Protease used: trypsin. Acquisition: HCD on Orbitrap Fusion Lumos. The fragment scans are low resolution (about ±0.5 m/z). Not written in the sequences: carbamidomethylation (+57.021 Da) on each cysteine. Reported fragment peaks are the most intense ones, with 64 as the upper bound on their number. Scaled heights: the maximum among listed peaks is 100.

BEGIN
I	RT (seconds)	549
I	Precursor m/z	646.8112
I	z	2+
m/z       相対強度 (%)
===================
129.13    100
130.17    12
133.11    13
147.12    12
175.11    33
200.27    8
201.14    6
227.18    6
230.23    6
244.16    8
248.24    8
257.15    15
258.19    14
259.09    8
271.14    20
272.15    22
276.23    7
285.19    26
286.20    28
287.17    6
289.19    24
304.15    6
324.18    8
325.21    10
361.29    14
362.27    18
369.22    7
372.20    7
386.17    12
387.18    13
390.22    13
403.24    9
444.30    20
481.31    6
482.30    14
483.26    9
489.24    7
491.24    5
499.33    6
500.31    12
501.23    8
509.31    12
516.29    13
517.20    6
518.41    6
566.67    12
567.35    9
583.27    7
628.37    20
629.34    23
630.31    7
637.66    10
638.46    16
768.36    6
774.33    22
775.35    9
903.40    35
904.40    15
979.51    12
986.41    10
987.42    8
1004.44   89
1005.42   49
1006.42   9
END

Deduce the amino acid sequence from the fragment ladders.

The precursor ion (m/z 646.8112, charge 2+) has a neutral mass of 1291.608 Da.

y series from the C-terminal end, starting value H2O + H+ (19.018):
y1 175.11: +156.09 = R
y2 304.15: +129.04 = E
y3 403.24: +99.09 = V
y4 516.29: +113.05 = L/I
y6 774.33: +258.04 = tentatively E + E
y7 903.40: +129.07 = E
y8 1004.44: +101.04 = T
The gap from the last y ion to the whole peptide (MH+) is 288.18, which corresponds to a mass that would fit C(+57.02) + K/Q

In the b series, reading runs from the N-terminus and begins at a proton (1.007):
b2 289.19: +288.18 = a mass that would fit C(+57.02) + K/Q
b3 390.22: +101.03 = T

Result: <288.18>TE<258.04>LVER, incomplete where a mass is shown. I and L are not distinguished.

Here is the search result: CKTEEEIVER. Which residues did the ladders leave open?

C(+57.02)K accounts for the 288.18 gap (calc. 288.126).
EE accounts for the 258.04 gap (calc. 258.085).
The peptide's calculated mass is 1291.608 Da.

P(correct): 0.99
Identified fragments:
* 175.11 = y1 +R
* 304.15 = y2 +E
* 403.24 = y3 +V
* 516.29 = y4 +I
* 774.33 = y6 +EE
* 903.40 = y7 +E
* 1004.44 = y8 +T
* 289.19 = b2 +CK
* 390.22 = b3 +T
* 386.17 = y3-NH3
* 499.33 = y4-NH3
* 271.14 = b2-H2O
* 272.15 = b2-NH3
* 372.20 = b3-H2O
* 133.11 = a1
* 362.27 = a3
* 491.24 = a4
* 637.66 = precursor-H2O²⁺
* 517.20 = y4+i
* 775.35 = y6+i
* 904.40 = y7+i
* 1005.42 = y8+i